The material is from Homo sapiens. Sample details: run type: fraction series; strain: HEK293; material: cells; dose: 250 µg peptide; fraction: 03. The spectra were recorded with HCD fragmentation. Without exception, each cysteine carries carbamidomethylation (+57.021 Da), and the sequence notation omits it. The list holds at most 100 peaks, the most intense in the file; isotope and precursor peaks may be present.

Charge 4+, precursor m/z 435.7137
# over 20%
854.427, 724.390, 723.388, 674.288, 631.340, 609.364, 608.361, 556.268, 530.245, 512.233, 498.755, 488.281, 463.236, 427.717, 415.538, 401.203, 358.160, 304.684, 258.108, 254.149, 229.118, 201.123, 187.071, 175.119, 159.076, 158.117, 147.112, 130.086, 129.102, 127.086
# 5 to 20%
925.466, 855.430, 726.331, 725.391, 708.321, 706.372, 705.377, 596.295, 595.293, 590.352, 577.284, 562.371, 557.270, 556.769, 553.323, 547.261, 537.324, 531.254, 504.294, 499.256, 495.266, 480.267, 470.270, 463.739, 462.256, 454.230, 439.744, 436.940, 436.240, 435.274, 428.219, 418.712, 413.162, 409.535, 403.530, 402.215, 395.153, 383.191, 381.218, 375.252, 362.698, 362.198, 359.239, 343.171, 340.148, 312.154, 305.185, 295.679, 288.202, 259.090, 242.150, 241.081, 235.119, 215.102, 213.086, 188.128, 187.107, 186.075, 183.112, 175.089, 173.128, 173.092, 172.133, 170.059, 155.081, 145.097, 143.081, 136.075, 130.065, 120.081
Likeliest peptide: ATVEEVDAAMN[+0.9840]ARPHK
Match probability: 99%
Modified residues: deamidation on N11; Elemental formula: C72H118N22O26S; Calculated mass: 1738.8308 Da; Matched intensity: 51%; Backbone bonds with an ion: 11 of 15; Measured neutral mass: 1738.826 Da; Order not shown by the fragments: A1-T2, V3-E4, R13-H15
Fragment assignments:
147.112,y1+
537.324,y4+
608.361,y5+
304.684,y5++
723.388,y6+
362.198,y6++
854.427,y7+
427.717,y7++
925.466,y8+
463.236,y8++
498.755,y9++
556.268,y10++
173.092,b2+
401.203,b4+
530.245,b5+
129.102,y1-H2O+
130.086,y1-NH3+
547.261,y10-H2O++
155.081,b2-H2O+
254.149,b3-H2O+
383.191,b4-H2O+
512.233,b5-H2O+
726.331,b7-H2O+
145.097,a2+
258.108,int DAA
340.148,int VEE-H2O
343.171,int N[+0.9840]AR
358.160,int VEE
462.256,int ARPH
305.185,y5++ isotope
362.698,y6++ isotope
428.219,y7++ isotope
463.739,y8++ isotope
499.256,y9++ isotope
556.769,y10++ isotope
557.270,y10++ 2nd isotope
609.364,y5+ isotope
724.390,y6+ isotope
725.391,y6+ 2nd isotope
855.430,y7+ isotope